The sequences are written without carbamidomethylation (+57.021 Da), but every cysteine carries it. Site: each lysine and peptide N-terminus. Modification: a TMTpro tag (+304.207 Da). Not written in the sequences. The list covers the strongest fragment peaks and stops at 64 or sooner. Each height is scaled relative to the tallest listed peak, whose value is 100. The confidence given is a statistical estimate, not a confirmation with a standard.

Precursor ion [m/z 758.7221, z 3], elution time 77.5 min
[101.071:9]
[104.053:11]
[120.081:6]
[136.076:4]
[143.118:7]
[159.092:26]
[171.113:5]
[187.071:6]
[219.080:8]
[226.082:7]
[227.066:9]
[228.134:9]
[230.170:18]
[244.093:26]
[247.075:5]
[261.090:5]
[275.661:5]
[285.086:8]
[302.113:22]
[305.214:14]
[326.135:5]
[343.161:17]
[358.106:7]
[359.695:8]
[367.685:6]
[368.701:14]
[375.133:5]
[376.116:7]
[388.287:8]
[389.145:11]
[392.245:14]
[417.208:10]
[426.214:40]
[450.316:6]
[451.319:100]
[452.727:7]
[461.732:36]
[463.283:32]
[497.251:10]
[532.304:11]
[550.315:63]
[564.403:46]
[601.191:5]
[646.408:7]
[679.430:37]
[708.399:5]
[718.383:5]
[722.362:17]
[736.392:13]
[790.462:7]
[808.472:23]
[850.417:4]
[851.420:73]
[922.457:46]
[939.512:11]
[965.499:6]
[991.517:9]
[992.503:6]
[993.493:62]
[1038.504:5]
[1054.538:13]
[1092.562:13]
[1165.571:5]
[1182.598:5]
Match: SASWDAAVQDMEDLK - 0.99
Calculated monoisotopic mass: 2273.1495 Da
Precursor error: -2.2 ppm
Explained intensity: 75%
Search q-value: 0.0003
Precursor neutral mass: 2273.144 Da
Annotated peaks:
ion	m/z
immonium Q	101.071
immonium M	104.053
internal AV-CO	143.118
immonium W	159.092
internal AV	171.113
internal DA	187.071
internal DM-CO	219.080
internal VQ	228.134
internal QD	244.093
internal DM	247.075
internal ME	261.090
internal WD	302.113
tag ion	305.214
internal VQD	343.161
internal DME-H2O	358.106
internal QDM	375.133
internal DME	376.116
internal SWD	389.145
b1	392.245
y1	451.319
b2	463.283
b3-H2O	532.304
b3	550.315
y2	564.403
y3	679.430
a4	708.399
b4-H2O	718.383
b4	736.392
y4-H2O	790.462
y4	808.472
b5	851.420
b6	922.457
y5	939.512
a7	965.499
b7	993.493
y6	1054.538
b8	1092.562
y7-NH3	1165.571
y7	1182.598

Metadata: The sample derives from Arabidopsis thaliana. Sample details: material: seedlings; medium: MS solid medium. Protease used: trypsin. The instrument in this experiment was Q Exactive HF; ions were fragmented by HCD.